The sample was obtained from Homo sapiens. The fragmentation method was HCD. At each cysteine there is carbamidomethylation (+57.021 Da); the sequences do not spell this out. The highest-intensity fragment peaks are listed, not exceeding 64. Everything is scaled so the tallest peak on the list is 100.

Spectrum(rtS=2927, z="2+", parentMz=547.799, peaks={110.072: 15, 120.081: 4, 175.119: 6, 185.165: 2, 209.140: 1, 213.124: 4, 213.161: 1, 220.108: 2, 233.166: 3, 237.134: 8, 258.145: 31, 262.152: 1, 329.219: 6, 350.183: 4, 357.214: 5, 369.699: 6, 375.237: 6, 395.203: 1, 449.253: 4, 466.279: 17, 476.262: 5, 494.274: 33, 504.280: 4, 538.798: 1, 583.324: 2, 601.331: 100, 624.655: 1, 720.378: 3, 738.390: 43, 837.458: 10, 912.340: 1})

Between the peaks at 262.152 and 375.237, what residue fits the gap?
A residue mass of 113.084, that of leucine or isoleucine (L/I), matches the observed gap of 113.085.

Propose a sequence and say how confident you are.
SGLVHPELSR
ID confidence: fairly confident, 90%

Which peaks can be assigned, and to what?
601.33 [y5]; 738.39 [y6]; 494.27 [b5]; 258.15 [b3]; 466.28 [a5]; 110.07 [imm. H]; 837.46 [y7]; 237.13 [internal VH]; 369.70 [y6++]; 375.24 [y3]; 329.22 [a4]; 175.12 [y1]; 357.21 [b4]; 476.26 [b5-H2O]; 504.28 [y4]; 583.32 [y5-H2O]; 185.17 [internal LV-CO]; 538.80 [prec-H2O++]; 209.14 [internal VH-CO]; 262.15 [y2]; 213.16 [internal LV]

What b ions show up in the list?
b3, b4 and b5.

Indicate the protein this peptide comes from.
Very long-chain specific acyl-CoA dehydrogenase, mitochondrial (ACADVL, P49748), residues 522 to 531.